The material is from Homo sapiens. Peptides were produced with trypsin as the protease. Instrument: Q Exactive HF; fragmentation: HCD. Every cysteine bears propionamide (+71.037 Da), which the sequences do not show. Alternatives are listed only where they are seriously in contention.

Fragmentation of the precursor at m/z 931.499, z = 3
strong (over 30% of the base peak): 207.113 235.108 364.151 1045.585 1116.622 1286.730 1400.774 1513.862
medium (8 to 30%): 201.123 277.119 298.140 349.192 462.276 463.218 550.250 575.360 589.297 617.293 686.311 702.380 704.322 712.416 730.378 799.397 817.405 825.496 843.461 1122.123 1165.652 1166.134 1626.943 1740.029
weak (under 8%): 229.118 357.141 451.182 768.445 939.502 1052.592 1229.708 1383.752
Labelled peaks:
  201.123 internal EV-CO
  207.113 a2
  229.118 internal EV
  235.108 b2
  277.119 internal FE
  349.192 y3
  357.141 internal SPDG
  364.151 b3
  462.276 y4
  463.218 b4
  550.250 b5
  575.360 y5
  617.293 internal PDGSFL
  712.416 y6
  825.496 y7
  1045.585 y9
  1116.622 y10
  1122.123 y21++
  1229.708 y11
  1286.730 y12
  1383.752 y13-NH3
  1400.774 y13
  1513.862 y14
  1626.943 y15
  1740.029 y16
First choice: SFEVSPDGSFLLINGIAGYLHLLAMK - high
Modified residues: none; Share of listed intensity explained: 80%; Protein match: U3 small nucleolar RNA-associated protein 18 homolog (UTP18, Q9Y5J1); Residues: 346-371; Protein's organism: Homo sapiens